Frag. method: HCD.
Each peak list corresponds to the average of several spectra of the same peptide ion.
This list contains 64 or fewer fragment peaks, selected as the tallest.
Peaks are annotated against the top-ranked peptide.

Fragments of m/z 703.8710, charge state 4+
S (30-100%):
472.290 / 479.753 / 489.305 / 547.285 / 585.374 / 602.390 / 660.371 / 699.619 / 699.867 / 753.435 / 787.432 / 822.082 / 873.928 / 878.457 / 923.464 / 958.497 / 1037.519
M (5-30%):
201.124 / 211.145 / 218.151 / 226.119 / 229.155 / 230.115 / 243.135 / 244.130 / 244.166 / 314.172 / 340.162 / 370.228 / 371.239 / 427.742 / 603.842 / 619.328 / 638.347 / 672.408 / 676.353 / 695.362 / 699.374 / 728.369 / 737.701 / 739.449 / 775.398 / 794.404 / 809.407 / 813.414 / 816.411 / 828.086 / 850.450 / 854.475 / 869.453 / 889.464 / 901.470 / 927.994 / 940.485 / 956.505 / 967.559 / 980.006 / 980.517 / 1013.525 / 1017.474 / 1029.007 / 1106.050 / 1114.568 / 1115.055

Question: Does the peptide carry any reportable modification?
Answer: The answer is no.

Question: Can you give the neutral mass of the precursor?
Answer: 2811.455 Da, found by subtracting 1.00728 from the m/z and multiplying the difference by 4.

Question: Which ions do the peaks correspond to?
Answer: 218.151 = y2; 489.305 = y5; 602.390 = y6; 739.449 = y7; 370.228 = y7^2; 854.475 = y8; 427.742 = y8^2; 967.559 = y9; 878.457 = y16^2; 927.994 = y17^2; 956.505 = y18^2; 1013.525 = y19^2; 371.239 = b3; 472.290 = b4; 585.374 = b5; 672.408 = b6; 787.432 = b7; 901.470 = b8; 958.497 = b9; 479.753 = b9^2; 809.407 = b15^2; 873.928 = b16^2; 923.464 = b17^2; 980.006 = b18^2; 1037.519 = b19^2; 1106.050 = b20^2; 737.701 = b20^3; 775.398 = b21^3; 794.404 = b22^3; 828.086 = b23^3; 889.464 = b25^3; 201.124 = y2-NH3; 869.453 = y16-H2O^2; 940.485 = b9-H2O; 1029.007 = b19-NH3^2; 699.374 = p-H2O^4; 699.619 = p-NH3^4; 699.867 = p-NH3^4 iso1; 980.517 = b18^2 iso1

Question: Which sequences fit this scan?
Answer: RTLTISDNGVGMTRDEVIDHLGTIAK (confidence 0.99)

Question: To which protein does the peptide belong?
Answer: Chaperone protein HtpG (htpG, P0A6Z3), residues 74 to 99.

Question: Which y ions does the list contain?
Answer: y2, y5, y6, y7, y8, y9, y16, y17, y18 and y19.

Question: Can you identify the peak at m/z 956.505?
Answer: m/z 956.505 is identified as y18^2, representing the last 18 residues (GVGMTRDEVIDHLGTIAK), charge 2+.

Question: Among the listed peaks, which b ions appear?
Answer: b3, b4, b5, b6, b7, b8, b9, b15, b16, b17, b18, b19, b20, b21, b22, b23 and b25.